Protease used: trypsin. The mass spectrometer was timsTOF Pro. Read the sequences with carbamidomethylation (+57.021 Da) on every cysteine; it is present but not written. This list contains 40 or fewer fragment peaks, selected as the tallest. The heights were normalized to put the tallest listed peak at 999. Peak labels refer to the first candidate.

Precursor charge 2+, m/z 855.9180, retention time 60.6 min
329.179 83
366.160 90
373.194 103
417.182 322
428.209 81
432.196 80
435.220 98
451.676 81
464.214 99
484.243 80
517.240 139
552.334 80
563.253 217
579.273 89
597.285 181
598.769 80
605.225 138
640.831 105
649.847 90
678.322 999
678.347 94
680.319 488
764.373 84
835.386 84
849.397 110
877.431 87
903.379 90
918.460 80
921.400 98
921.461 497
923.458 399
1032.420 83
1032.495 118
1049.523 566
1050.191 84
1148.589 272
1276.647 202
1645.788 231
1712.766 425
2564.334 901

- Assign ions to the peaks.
  579.27 -> y4; 680.32 -> y5; 921.46 -> y8; 1049.52 -> y9; 1148.59 -> y10; 1276.65 -> y11; 563.25 -> b5; 1032.50 -> y9-NH3; 417.18 -> b4-H2O

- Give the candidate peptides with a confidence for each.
  M[Oxidation]SSIQVQGALTFCPR (confidence 99%)

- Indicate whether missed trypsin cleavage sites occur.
  The peptide contains none.

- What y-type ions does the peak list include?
  y4, y5, y8, y9, y10 and y11.

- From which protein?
  Peptidase A1 domain-containing protein (LOC118938828, A0A8C7PGZ0, Oncorhynchus mykiss), residues 266 to 280.

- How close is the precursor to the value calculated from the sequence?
  The mass error is -0.9 ppm, as the calculated m/z is 855.9187.